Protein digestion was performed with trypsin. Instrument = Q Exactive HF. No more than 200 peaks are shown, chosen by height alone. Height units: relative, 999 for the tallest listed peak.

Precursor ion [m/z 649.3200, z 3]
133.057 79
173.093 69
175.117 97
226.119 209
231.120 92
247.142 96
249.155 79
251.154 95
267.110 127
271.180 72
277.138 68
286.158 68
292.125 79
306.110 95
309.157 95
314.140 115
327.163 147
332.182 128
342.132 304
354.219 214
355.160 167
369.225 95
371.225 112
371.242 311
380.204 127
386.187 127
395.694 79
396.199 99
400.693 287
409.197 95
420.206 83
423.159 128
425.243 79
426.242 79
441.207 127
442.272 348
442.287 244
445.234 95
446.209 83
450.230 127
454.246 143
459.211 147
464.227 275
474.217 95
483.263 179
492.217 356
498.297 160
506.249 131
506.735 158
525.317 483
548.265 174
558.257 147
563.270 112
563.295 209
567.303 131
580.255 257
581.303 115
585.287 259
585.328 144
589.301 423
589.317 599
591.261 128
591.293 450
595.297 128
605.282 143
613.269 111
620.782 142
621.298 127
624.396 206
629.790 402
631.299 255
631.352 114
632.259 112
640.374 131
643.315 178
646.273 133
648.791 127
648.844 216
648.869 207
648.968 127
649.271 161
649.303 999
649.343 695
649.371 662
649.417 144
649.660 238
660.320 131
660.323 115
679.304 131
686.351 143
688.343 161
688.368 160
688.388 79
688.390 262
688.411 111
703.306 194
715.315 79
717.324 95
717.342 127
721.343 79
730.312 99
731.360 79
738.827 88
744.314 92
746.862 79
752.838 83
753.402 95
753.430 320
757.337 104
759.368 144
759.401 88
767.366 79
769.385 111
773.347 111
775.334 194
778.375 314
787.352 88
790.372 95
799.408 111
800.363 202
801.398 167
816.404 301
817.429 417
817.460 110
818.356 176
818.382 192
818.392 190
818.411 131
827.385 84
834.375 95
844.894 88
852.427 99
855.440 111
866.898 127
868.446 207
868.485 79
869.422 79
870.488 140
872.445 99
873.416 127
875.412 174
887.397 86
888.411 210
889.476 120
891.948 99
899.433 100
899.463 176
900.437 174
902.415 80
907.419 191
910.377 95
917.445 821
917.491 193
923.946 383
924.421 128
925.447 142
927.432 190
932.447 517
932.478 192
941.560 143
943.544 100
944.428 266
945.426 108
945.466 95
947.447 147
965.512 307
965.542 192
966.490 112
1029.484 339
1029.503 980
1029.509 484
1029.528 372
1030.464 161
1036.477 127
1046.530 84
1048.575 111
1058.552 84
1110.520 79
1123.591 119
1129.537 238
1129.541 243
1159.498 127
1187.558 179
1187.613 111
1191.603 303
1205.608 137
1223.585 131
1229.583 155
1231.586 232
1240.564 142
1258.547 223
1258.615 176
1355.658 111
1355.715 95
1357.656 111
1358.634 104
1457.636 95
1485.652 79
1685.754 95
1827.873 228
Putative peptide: VPQEHPAGTPDEVM[Oxidation]APVR (very high, 99%)
Chemical formula: C83H132N24O28S
Theoretical neutral mass: 1944.9364 Da
Matched intensity: 33%
Neutral mass: 1944.938 Da
Order taken from the database: Q3-E4, P16-V17
Annotation: 175.117: y_1 +R, 371.242: y_3 +PV, 442.272: y_4 +A, 589.317: y_5 +M[Oxidation], 688.390: y_6 +V, 817.429: y_7 +E, 932.447: y_8 +D, 1029.503: y_9 +P, 1187.558: y_11 +GT, 1258.615: y_12 +A, 1355.658: y_13 +P, 746.862: y_14++ +H, 875.412: y_16++ +QE, 923.946: y_17++ +P, 591.293: b_5, 688.343: b_6 +P, 759.368: b_7 +A, 816.404: b_8 +G, 917.445: b_9 +T, 1129.537: b_11 +PD, 1258.547: b_12 +E, 629.790: b_12++, 1357.656: b_13 +V, 752.838: b_14++ +M[Oxidation], 354.219: y_3-NH3, 425.243: y_4-NH3, 525.317: y_5-CH4SO, 753.430: y_7-CH4SO, 799.408: y_7-H2O, 965.512: y_9-CH4SO, 506.249: y_9-H2O++, 506.735: y_9-NH3++, 585.287: y_11-H2O++, 621.298: y_12-NH3++, 866.898: y_16-NH3++, 891.948: y_17-CH4SO++, 899.433: b_9-H2O, 900.437: b_9-NH3, 450.230: b_9-H2O++, 1240.564: b_12-H2O, 620.782: b_12-H2O++, 563.295: a_5, 643.315: prec-H2O+++, 226.119: int. PAG, 342.132: int. PDE, 355.160: int. PQE